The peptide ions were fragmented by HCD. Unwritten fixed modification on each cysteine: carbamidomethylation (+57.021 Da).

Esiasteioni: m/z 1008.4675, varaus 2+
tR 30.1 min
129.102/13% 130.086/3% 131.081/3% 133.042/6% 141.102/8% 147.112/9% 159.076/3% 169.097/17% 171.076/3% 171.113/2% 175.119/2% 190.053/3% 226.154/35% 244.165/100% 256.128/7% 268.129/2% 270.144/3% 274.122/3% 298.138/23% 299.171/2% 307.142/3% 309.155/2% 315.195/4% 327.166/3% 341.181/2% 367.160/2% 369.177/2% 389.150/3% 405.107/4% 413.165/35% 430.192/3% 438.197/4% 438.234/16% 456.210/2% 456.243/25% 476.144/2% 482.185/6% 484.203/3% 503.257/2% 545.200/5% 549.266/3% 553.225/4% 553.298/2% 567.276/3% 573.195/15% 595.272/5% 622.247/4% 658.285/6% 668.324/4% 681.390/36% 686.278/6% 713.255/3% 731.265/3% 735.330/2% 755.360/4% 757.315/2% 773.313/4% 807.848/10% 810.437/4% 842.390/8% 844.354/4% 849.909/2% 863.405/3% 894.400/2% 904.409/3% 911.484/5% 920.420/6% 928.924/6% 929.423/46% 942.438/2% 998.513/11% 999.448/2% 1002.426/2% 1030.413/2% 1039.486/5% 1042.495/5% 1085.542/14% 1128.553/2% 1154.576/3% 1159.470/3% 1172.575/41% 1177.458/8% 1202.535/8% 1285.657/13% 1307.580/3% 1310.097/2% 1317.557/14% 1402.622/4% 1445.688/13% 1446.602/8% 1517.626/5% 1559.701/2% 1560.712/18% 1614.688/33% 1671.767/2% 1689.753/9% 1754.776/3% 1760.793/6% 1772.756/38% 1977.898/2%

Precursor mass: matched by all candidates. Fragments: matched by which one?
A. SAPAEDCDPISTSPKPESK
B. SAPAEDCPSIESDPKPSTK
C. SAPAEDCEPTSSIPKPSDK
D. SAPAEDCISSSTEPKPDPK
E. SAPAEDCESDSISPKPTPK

D fits best. The b and y ions that match come to 12 for A, 12 for B, 13 for C, 21 for D and 14 for E.

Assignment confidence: almost certain
Assignments: 129.102: y1-H2O, 130.086: y1-NH3, 131.081: a2, 133.042: imm(C(cam)), 141.102: internal AP-CO, 147.112: y1, 159.076: b2, 169.097: internal AP, 226.154: y2-H2O, 244.165: y2, 256.128: b3, 274.122: internal CI, 298.138: internal PAE, 299.171: a4, 309.155: b4-H2O, 327.166: b4, 341.181: y3-H2O, 369.177: internal APAE, 389.150: internal DCI, 405.107: internal EDC, 413.165: internal PAED, 438.197: b5-H2O, 438.234: y4-H2O, 456.210: b5, 456.243: y4, 476.144: internal AEDC, 553.225: b6-H2O, 573.195: internal PAEDC, 681.390: y6, 686.278: internal PAEDCI, 713.255: b7-H2O, 731.265: b7, 810.437: y7, 844.354: b8, 911.484: y8, 920.420: y17-H2O++, 929.423: y17++, 998.513: y9, 999.448: p-H2O++, 1085.542: y10, 1154.576: y11-H2O, 1172.575: y11, 1285.657: y12, 1445.688: y13, 1689.753: y15, 1760.793: y16, 1772.756: b17